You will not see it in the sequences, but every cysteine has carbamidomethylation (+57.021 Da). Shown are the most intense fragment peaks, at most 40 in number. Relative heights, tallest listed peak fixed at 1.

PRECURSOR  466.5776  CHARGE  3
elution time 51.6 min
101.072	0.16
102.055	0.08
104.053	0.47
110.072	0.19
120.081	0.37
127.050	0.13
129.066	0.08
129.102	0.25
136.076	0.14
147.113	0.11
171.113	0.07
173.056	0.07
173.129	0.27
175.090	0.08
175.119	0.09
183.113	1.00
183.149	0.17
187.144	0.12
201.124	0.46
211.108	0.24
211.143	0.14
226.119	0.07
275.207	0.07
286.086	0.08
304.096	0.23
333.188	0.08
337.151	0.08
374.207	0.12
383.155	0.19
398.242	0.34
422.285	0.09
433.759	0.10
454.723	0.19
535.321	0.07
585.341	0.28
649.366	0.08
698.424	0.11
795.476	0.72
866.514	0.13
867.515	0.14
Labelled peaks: 147.113 is y1, 275.207 is y2, 585.341 is y4, 698.424 is y5, 795.476 is y6, 398.242 is y6^2, 866.514 is y7, 433.759 is y7^2, 129.102 is y1-H2O, 211.108 is b2-H2O, 383.155 is b4-H2O, 102.055 is a1, 201.124 is a2, 173.056 is int(GD), 183.149 is int(PI-CO), 211.143 is int(PI), 304.096 is int(GDM), 374.207 is int(PIY), 104.053 is immonium M, 120.081 is immonium F, 136.076 is immonium Y, 867.515 is y7 13C
Candidate: EVGDMAPIYFKK 99%
Chemical formula: C65H100N14O18S
Theoretical neutral mass: 1396.7061 Da
Bonds covered: 6 of 11
Observed mass: 1396.711 Da
Residues the ladder does not order: E1-M5, Y9-F10

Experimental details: Organism of origin: Homo sapiens. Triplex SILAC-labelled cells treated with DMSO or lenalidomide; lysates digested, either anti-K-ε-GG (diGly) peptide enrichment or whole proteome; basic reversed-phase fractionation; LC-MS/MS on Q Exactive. Sample details: extract: whole proteome; method: triplex SILAC (light/medium/heavy), basic reversed-phase fractionation, Q Exactive; silac mix: light DMSO, medium lenalidomide 1 uM, heavy lenalidomide 10 uM; fraction: 06. Digestion was done with trypsin. The fragments were produced by HCD.